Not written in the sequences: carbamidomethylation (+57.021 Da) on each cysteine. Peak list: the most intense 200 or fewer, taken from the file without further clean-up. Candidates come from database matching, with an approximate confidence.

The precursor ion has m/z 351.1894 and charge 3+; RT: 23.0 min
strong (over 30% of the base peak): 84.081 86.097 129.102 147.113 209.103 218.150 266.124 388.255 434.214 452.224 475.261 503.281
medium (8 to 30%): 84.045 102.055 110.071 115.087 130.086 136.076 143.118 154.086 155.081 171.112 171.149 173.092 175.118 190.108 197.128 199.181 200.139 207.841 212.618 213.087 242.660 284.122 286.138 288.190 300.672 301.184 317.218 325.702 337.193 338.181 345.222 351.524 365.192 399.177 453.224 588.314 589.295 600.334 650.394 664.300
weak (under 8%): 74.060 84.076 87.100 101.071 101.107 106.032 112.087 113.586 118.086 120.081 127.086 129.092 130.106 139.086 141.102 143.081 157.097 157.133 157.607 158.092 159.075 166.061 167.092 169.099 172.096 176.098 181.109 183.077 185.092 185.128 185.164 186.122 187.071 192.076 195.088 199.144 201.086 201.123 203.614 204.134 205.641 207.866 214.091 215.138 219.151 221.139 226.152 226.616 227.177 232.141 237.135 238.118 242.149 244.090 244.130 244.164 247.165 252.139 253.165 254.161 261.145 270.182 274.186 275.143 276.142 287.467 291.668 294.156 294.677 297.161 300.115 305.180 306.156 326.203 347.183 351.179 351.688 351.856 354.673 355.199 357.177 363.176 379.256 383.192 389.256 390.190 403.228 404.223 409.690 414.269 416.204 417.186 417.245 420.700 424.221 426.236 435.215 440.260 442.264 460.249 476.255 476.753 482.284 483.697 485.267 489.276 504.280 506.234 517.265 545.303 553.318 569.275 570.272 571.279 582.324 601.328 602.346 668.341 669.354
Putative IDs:
1. AHGVSPDAVAK - 0.99
Modified residues: none | Monoisotopic mass: 1050.5458 Da | Share of listed intensity explained: 43% | Bonds covered: 9 of 10 | Precursor neutral mass: 1050.546 Da | Order taken from the database: A1-H2
Fragment ions: y2 = 218.15, y1-18 = 129.10, b5 = 452.22, b2 = 209.10, y5 = 503.28, y1 = 147.11, b5-18 = 434.21, immonium K-17 = 84.08, y4 = 388.26, b3 = 266.12, immonium H = 110.07, b4 = 365.19, y1-17 = 130.09, y6^2+ = 300.67, y3 = 317.22, internal PDA = 284.12, y6 = 600.33, internal DAV = 286.14, b5 iso1 = 453.22, y2-18 = 200.14, b7 = 664.30, y6-18^2+ = 291.67, y5 iso1 = 504.28, y2-17 = 201.12, y1^2+ = 74.06, internal HGV = 294.16, a2 = 181.11, y2 iso1 = 219.15, internal PDAV = 383.19, y5-18 = 485.27, internal AVA = 242.15, y6-18 = 582.32, internal DAVA = 357.18, b5-18 iso1 = 435.22, b5^2+ = 226.62, y1-18 iso1 = 130.11, y4 iso1 = 389.26, b4-18 = 347.18, b6^2+ = 275.14, internal GVS = 244.13, y7-18 = 669.35, immonium K = 101.11

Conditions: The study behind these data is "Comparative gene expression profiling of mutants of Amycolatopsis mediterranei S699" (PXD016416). The biological source of the sample is Amycolatopsis mediterranei S699. Sample conditions: material: cells. Protein digestion was performed with trypsin. Measurements were performed with Q Exactive as the instrument.